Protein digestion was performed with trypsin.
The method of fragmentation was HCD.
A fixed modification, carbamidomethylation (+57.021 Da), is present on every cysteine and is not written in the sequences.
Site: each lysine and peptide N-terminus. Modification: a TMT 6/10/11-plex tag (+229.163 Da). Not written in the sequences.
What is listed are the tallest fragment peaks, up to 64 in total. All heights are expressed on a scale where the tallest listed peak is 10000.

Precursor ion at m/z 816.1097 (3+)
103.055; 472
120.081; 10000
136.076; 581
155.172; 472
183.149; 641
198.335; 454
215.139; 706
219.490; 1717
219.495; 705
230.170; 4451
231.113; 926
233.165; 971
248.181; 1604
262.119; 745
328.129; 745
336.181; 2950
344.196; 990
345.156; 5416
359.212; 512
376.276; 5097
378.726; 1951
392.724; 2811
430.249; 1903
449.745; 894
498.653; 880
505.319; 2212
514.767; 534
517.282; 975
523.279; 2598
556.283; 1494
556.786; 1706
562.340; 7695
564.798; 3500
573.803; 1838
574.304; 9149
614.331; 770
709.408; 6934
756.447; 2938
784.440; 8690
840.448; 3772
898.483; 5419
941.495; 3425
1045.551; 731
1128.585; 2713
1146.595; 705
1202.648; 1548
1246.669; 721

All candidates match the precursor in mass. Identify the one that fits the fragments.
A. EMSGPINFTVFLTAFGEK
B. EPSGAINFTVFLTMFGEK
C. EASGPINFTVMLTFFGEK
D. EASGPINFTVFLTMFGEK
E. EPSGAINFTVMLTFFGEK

Chosen: D (EASGPINFTVFLTMFGEK). Ion types: b and y; matched: 5 for A, 11 for B, 12 for C, 14 for D and 9 for E.

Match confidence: near certain
Annotation: F immonium at 120.081, b_4 at 574.304, b_6 at 784.440, y_3 at 562.340, y_4 at 709.408, b_7 at 898.483, y_1 at 376.276, intact tag at 230.170, y_5 at 840.448, y_6 at 941.495, a_6 at 756.447, b_9-H2O at 1128.585, y_2 at 505.319, b_2 at 430.249, b_3 at 517.282, internal NF at 262.119, b_8 at 1045.551, internal LT at 215.139, b_9 at 1146.595, b_1 at 359.212